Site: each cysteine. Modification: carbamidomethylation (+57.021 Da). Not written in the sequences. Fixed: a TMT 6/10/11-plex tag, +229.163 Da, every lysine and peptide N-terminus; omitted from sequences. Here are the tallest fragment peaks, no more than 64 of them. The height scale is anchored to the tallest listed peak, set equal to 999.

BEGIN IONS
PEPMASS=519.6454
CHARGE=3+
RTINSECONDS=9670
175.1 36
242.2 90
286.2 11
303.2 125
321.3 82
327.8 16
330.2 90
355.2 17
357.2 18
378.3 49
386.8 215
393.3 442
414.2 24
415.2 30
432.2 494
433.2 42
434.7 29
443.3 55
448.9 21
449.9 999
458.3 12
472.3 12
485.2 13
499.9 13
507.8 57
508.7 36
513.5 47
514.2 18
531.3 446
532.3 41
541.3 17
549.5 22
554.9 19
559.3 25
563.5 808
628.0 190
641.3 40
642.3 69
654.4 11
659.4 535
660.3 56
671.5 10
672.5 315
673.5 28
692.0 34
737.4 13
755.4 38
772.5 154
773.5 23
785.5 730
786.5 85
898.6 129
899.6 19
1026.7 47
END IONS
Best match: ELSLLLQVEQR, probability 0.99
Modifications: only the fixed ones
Molecular formula: C66[13C]4H122N17[15N]O21
Calculated monoisotopic mass: 1555.9136 Da
Backbone bonds with an ion: 9 of 10
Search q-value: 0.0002
Species: Homo sapiens
Measured neutral mass: 1555.914 Da
Fragment ions: 449.9 [b6++], 563.5 [b8++], 785.5 [b5], 659.4 [y5], 432.2 [y3], 531.3 [y4], 393.3 [b5++], 672.5 [b4], 386.8 [y6++], 628.0 [b9++], 772.5 [y6], 898.6 [b6], 303.2 [y2], 330.2 [y5++], 786.5 [b5 isotope], 321.3 [y5-H2O++], 642.3 [y5-NH3], 660.3 [y5 isotope], 443.3 [y7++], 1026.7 [b7], 433.2 [y3 isotope], 532.3 [y4 isotope], 641.3 [y5-H2O], 755.4 [y6-NH3], 175.1 [y1], 692.0 [b10++], 415.2 [y3-NH3], 673.5 [b4 isotope], 559.3 [b3], 414.2 [y3-H2O], 773.5 [y6 isotope], 899.6 [b6 isotope], 472.3 [b2]

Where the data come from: This one is from Homo sapiens. Cleaved with trypsin. Peptides were fragmented with CID and the spectra were recorded on Orbitrap Fusion Lumos. Expect fragment mass errors of up to 0.5 m/z.